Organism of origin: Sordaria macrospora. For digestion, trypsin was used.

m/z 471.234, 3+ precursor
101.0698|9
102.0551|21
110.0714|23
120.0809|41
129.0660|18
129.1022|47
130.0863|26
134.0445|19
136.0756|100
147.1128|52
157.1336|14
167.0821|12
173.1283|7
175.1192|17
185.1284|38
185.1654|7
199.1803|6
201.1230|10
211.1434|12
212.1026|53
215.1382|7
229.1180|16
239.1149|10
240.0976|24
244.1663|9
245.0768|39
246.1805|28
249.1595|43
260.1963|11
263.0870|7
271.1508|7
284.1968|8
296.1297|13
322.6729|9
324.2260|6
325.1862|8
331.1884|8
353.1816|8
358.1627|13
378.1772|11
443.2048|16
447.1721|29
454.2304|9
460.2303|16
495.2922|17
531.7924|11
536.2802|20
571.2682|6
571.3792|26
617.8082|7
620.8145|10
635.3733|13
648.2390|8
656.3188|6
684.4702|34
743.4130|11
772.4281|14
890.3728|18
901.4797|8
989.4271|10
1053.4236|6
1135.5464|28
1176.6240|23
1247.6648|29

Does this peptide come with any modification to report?
Yes, modified as follows: oxidation on M4.

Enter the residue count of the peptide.
Length: 11 residues.

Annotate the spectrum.
imm Y at 136.0756 | y1 at 147.1128 | y1-H2O at 129.1022 | a2 at 249.1595 | imm F at 120.0809 | y9 at 1135.5464 | y2 at 246.1805 | y1-NH3 at 130.0863 | imm H at 110.0714 | imm E at 102.0551 | y6 at 772.4281 | y5 at 635.3733 | y7 at 901.4797

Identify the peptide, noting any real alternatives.
LYSM(+15.99)EHFLEVK
Certainty: 0.99

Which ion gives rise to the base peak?
The ion at m/z 136.0756 is imm Y, corresponding to the immonium ion of tyrosine.

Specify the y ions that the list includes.
y1, y2, y5, y6, y7 and y9.

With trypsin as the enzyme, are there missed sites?
The peptide contains none.

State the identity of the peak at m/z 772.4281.
At m/z 772.4281 the ion is y6, which denotes the last 6 residues (HFLEVK), charge 1+.